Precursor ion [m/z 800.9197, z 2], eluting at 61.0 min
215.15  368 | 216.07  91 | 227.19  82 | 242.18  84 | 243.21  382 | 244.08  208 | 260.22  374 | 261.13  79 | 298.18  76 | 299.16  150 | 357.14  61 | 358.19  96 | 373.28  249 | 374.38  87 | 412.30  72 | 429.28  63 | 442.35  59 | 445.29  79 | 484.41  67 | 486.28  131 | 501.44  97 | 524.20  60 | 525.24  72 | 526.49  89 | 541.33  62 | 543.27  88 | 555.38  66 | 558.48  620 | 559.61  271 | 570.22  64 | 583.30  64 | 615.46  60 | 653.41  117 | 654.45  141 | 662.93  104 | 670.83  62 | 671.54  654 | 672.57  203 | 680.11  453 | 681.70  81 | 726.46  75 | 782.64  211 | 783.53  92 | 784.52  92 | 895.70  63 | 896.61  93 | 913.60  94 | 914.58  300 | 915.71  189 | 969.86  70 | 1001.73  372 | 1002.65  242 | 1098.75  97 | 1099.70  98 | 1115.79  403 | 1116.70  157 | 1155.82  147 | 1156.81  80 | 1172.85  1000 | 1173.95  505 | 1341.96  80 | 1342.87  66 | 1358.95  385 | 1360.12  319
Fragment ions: 1172.85 -> y11, 671.54 -> y6, 558.48 -> y5, 1173.95 -> y11+i, 680.11 -> y12^2, 1115.79 -> y10, 1358.95 -> y12, 243.21 -> b2, 260.22 -> y2, 1001.73 -> y9, 215.15 -> a2, 1360.12 -> y12+i, 914.58 -> y8, 559.61 -> y5+i, 373.28 -> y3, 1002.65 -> y9+i, 782.64 -> y7-NH3, 672.57 -> y6+i, 915.71 -> y8+i, 1116.70 -> y10+i, 654.45 -> y6-NH3, 486.28 -> b4, 653.41 -> y6-H2O, 501.44 -> y4, 1098.75 -> y10-NH3, 913.60 -> b8-NH3, 896.61 -> y8-H2O, 783.53 -> y7-NH3+i, 374.38 -> y3+i, 242.18 -> y2-H2O, 412.30 -> b3-NH3, 484.41 -> y4-NH3, 583.30 -> b5-NH3, 429.28 -> b3, 541.33 -> y5-NH3
Putative peptide: LEWGNSDQLGQILK
How sure: very high, 99%
Mods: none
Precursor error: -0.5 ppm
Intensity explained: 78%
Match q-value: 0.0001
Observed mass: 1599.825 Da
Order taken from the database: L1-E2, D7-Q8, L13-K14

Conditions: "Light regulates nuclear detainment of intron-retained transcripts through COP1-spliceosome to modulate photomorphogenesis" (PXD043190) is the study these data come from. The sample originates from Arabidopsis thaliana. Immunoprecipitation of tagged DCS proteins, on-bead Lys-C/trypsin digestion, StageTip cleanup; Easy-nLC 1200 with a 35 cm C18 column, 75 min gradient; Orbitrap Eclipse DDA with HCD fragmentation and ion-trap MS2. The digest was prepared with trypsin. The method of fragmentation was HCD. Fragment tolerance: 0.5 m/z.